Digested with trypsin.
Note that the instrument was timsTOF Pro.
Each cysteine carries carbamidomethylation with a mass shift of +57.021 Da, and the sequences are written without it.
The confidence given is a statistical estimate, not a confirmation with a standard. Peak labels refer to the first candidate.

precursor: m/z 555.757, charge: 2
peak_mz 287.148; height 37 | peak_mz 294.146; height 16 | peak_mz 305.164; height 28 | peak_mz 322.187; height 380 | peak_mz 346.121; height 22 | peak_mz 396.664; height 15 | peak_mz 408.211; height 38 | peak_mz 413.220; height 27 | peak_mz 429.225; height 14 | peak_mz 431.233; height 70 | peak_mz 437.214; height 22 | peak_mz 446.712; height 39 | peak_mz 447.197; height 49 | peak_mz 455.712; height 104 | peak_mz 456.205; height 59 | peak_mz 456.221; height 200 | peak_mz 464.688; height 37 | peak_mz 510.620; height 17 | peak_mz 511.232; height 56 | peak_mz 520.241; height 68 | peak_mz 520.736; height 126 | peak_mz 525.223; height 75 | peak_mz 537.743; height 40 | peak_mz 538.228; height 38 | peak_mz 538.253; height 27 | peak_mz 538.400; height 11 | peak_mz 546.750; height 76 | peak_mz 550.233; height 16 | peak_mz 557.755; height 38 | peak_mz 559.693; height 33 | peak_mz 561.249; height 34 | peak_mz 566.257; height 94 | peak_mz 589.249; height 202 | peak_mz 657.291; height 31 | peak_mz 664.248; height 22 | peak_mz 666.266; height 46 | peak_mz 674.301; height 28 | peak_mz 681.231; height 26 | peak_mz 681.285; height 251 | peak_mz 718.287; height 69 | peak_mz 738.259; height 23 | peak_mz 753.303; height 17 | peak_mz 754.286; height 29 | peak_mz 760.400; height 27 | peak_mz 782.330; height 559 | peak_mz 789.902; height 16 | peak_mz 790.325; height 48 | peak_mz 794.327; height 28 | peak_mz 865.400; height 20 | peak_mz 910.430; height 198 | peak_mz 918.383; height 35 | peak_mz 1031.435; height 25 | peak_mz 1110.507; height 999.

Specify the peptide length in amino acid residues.
9 residues in total.

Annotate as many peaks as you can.
305.164 is y2-NH3+; 322.187 is y2+; 437.214 is y3+; 446.712 is y7-H2O++; 455.712 is y7++; 511.232 is y8-H2O++; 520.241 is y8++; 546.750 is prec-H2O++; 566.257 is y4+; 674.301 is b6+; 681.285 is y5+; 782.330 is y6+; 910.430 is y7+; 918.383 is b8-H2O+; 1110.507 is prec+

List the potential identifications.
- AEKTDEDFR	99%

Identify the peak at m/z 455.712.
What appears at m/z 455.712 is y7++, namely the last 7 residues (KTDEDFR), charge 2+.

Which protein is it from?
Glucose-6-phosphate 1-dehydrogenase (zwf, A5FAH4), residues 51 to 59.

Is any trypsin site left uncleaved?
The missed-cleavage count is 1, with no cut after K3.